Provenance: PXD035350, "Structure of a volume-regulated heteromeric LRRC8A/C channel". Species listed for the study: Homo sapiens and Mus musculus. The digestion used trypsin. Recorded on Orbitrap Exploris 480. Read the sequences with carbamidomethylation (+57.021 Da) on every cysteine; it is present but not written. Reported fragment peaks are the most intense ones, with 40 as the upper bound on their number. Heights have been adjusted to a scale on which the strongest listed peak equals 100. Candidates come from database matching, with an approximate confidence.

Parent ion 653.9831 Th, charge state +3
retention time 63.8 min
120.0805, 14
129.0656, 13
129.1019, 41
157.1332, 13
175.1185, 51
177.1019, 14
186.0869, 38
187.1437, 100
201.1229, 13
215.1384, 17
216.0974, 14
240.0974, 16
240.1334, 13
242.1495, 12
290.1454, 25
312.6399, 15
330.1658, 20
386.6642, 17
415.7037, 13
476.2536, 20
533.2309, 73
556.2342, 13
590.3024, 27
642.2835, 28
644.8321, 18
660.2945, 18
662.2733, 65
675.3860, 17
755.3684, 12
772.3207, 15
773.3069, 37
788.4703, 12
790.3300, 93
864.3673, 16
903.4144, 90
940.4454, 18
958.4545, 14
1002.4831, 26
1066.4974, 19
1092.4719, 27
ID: QQSQTSIGQVIQEGGEDR - 90%
Modifications: none
Formula: C78H130N26O33
Calculated monoisotopic mass: 1958.9294 Da
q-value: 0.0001
Protein match: Intraflagellar transport protein 81 homolog (IFT81, Q8WYA0)
Location: 656-673
Organism: Homo sapiens
Precursor neutral mass: 1958.927 Da
Residues whose order the peaks leave open: Q1-S6, I7-Q9, G14-E16
Annotated peaks: 175.1185 [y1], 186.0869 [internal GQ], 201.1229 [internal SI], 216.0974 [internal QS], 240.0974 [b2-17], 242.1495 [internal IQ], 290.1454 [y2], 386.6642 [y7-18(2+)], 533.2309 [y5], 556.2342 [b5-17], 642.2835 [b6-18], 660.2945 [b6], 662.2733 [y6], 755.3684 [b7-18], 772.3207 [y7-18], 773.3069 [y7-17], 790.3300 [y7], 903.4144 [y8], 940.4454 [b9-18], 958.4545 [b9], 1002.4831 [y9]